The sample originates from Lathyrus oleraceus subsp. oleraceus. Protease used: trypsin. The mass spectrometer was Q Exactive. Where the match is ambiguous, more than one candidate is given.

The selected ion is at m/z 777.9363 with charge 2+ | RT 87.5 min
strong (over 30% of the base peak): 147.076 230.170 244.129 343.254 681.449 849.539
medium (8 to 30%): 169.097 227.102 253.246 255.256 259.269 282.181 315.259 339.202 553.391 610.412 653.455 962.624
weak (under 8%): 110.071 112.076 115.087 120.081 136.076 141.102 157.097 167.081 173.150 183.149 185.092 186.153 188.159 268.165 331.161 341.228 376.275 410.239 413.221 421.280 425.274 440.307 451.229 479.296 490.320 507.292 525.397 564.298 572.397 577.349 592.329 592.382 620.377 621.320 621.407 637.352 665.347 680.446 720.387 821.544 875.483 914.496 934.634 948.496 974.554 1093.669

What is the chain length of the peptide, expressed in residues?
A total of 13 residues.

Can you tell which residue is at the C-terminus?
Q, glutamine.

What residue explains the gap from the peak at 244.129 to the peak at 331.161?
Gap: 87.032 | Match: serine (S) | Residue mass: 87.032

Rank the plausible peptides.
- [+229.1629]-LPLGAPALMMSPQ (confident, 99%)

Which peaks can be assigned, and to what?
int AP-CO 141.102; y1 147.076; int SP-CO 157.097; int SP-H2O 167.081; int AP 169.097; int SP 185.092; y2-NH3 227.102; cleaved tag 230.170; y2 244.129; int PLG 268.165; int PAL 282.181; a1 315.259; y3 331.161; int PLGA 339.202; b1 343.254; int PALM 413.221; b2 440.307; int PLGAPA 507.292; a3 525.397; b3 553.391; b4 610.412; a5 653.455; b5 681.449; a7 821.544; b7 849.539; a8 934.634; b8 962.624; b9 1093.669

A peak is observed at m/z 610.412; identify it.
You are looking at b4 at m/z 610.412, which corresponds to the first 4 residues (LPLG), charge 1+.

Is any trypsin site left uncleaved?
Missed sites: 0.

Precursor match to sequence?
The calculated value is m/z 777.9329, and the resulting error is +4.4 ppm.